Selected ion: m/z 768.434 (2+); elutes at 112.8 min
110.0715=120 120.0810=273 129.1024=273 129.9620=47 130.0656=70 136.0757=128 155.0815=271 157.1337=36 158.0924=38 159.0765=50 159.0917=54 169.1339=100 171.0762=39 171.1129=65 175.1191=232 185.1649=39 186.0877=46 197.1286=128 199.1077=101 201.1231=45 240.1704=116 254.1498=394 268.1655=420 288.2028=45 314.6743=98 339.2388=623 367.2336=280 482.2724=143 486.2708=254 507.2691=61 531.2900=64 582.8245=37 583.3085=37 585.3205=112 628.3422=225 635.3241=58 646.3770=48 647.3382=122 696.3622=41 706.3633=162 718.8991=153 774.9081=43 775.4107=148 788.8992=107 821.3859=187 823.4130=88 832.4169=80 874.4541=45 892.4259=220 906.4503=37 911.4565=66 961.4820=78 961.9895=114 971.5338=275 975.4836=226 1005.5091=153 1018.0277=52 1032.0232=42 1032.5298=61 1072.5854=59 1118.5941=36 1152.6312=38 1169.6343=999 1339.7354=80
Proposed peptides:
1) VPGLPTPVENMILR	99%
Modified residues: none | Formula: C69H118N18O19S | Monoisotopic mass: 1534.8541 Da | Explained intensity: 49% | Bond coverage: 9 of 13 | Protein: MPN domain-containing protein (NEMVEDRAFT_v1g185061, A7S335) | Location: 667-680 | Protein's organism: Nematostella vectensis | Precursor neutral mass: 1534.853 Da | Residues the ladder does not order: P7-V8, E9-I12
Fragment assignments: y1-NH3 = 158.0924, a2 = 169.1339, y1 = 175.1191, b2 = 197.1286, b3 = 254.1498, int. PGL = 268.1655, y2 = 288.2028, a4 = 339.2388, b4 = 367.2336, y8²⁺ = 486.2708, y10²⁺ = 585.3205, y13²⁺ = 718.8991, y6 = 775.4107, y8 = 971.5338, y9 = 1072.5854, y10 = 1169.6343, y12 = 1339.7354

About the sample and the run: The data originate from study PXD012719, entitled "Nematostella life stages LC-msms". The sample is from Nematostella vectensis. The peptides come from proteins digested with trypsin. The spectra come from Q Exactive, and fragmentation was by HCD.